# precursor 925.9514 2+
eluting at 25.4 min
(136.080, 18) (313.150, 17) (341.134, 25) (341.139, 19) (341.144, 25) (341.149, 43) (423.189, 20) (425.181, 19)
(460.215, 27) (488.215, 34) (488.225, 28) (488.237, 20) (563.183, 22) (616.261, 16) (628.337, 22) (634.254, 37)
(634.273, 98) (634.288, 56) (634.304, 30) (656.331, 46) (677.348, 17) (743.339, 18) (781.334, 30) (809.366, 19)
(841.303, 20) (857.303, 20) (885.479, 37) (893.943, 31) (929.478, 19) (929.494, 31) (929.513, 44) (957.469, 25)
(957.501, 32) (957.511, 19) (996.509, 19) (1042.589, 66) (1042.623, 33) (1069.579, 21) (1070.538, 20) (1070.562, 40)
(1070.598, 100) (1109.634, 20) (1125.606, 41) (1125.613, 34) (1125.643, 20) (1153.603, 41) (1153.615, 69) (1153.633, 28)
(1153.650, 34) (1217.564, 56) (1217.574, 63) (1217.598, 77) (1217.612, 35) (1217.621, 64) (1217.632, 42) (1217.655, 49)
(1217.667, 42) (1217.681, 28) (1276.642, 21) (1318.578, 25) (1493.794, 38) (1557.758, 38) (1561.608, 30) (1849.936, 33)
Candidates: {"SDRTPVSTIIM[Oxidation]PNEFQ": "90%"}
Mods: oxidation on M11 | Precursor error: +0.1 ppm | Explained intensity: 27% | Cleavages seen: 7 of 15 | Taxon: Homo sapiens | Neutral mass: 1849.888 Da | Order taken from the database: S1-T4, P5-V6, S7-I9, P12-N13, F15-Q16
Peak labels:
(136.080, 18)[none] (313.150, 17)[none] (341.134, 25)[none] (341.139, 19)[none] (341.144, 25)[internal-PNE] (341.149, 43)[none] (423.189, 20)[y3] (425.181, 19)[none]
(460.215, 27)[b4] (488.215, 34)[internal-PNEF] (488.225, 28)[none] (488.237, 20)[none] (563.183, 22)[none] (616.261, 16)[none] (628.337, 22)[none] (634.254, 37)[none]
(634.273, 98)[none] (634.288, 56)[y5] (634.304, 30)[none] (656.331, 46)[b6] (677.348, 17)[none] (743.339, 18)[none] (781.334, 30)[none] (809.366, 19)[none]
(841.303, 20)[none] (857.303, 20)[none] (885.479, 37)[none] (893.943, 31)[none] (929.478, 19)[none] (929.494, 31)[none] (929.513, 44)[none] (957.469, 25)[none]
(957.501, 32)[b9] (957.511, 19)[none] (996.509, 19)[none] (1042.589, 66)[a10] (1042.623, 33)[none] (1069.579, 21)[none] (1070.538, 20)[none] (1070.562, 40)[none]
(1070.598, 100)[b10] (1109.634, 20)[none] (1125.606, 41)[none] (1125.613, 34)[none] (1125.643, 20)[none] (1153.603, 41)[none] (1153.615, 69)[b11-CH4SO] (1153.633, 28)[none]
(1153.650, 34)[none] (1217.564, 56)[none] (1217.574, 63)[none] (1217.598, 77)[none] (1217.612, 35)[none] (1217.621, 64)[b11] (1217.632, 42)[none] (1217.655, 49)[none]
(1217.667, 42)[none] (1217.681, 28)[none] (1276.642, 21)[y11-H2O] (1318.578, 25)[none] (1493.794, 38)[none] (1557.758, 38)[b14] (1561.608, 30)[none] (1849.936, 33)[none]

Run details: The sample analysed here came from Homo sapiens. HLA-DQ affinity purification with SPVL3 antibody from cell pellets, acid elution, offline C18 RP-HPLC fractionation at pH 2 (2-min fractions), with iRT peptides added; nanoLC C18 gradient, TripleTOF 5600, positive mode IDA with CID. Sample details: run type: fraction series; strain: IHW09052; material: HLA-homozygous B lymphoblastoid cells; medium: RPMI with 15% fetal bovine serum and sodium pyruvate; extract: HLA-DQ-bound peptides (SPVL3 antibody affinity eluate); fraction: RP-HPLC fraction 23. The peptides were analyzed without enzymatic digestion. Source instrument: TripleTOF 5600.